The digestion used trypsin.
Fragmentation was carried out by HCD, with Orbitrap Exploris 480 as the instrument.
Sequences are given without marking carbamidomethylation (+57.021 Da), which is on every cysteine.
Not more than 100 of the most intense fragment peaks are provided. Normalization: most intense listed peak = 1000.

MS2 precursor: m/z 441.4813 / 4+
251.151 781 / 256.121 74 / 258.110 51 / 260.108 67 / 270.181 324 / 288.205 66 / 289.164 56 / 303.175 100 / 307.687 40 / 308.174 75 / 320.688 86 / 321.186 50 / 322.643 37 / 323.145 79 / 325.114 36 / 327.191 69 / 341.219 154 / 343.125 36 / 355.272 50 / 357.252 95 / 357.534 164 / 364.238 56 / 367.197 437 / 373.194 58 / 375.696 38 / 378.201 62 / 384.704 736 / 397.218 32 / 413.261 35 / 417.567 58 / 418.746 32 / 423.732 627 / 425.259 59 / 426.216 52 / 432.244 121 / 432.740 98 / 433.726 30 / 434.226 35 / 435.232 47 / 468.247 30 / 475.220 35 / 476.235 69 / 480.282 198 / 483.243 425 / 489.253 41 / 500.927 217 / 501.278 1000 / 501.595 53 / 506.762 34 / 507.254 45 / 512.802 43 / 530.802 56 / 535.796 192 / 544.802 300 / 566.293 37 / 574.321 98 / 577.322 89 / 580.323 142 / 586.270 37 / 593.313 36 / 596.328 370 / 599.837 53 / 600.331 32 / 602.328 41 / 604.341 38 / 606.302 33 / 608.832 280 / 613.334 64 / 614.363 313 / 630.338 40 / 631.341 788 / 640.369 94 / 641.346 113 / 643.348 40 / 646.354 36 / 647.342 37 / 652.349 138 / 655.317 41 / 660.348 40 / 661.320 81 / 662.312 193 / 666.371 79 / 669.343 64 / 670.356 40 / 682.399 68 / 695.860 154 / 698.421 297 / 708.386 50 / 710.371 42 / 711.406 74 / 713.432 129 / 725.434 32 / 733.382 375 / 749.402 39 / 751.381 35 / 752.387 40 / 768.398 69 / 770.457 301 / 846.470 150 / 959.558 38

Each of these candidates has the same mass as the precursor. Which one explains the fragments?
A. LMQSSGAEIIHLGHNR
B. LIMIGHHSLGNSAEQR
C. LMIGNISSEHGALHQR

Answer: A
How many b and y ions match? 18 for A, 1 for B and 1 for C.

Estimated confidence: 99%
Fragment assignments: 423.732 y7(2+), 367.197 y6(2+), 483.243 y4, 733.382 y6, 596.328 y5, 544.802 y9(2+), 608.832 y11(2+), 480.282 y8(2+), 535.796 y9-H2O(2+), 695.860 y13(2+), 846.470 y7, 580.323 y10(2+), 652.349 y12(2+), 308.174 int HLG, 669.343 b13(2+), 373.194 b3, 289.164 y2, 599.837 y11-H2O(2+), 426.216 y3, 258.110 int GAE, 435.232 y12(3+), 660.348 b13-H2O(2+), 643.348 y12-H2O(2+), 959.558 y8, 586.270 b6-H2O, 751.381 y14-NH3(2+)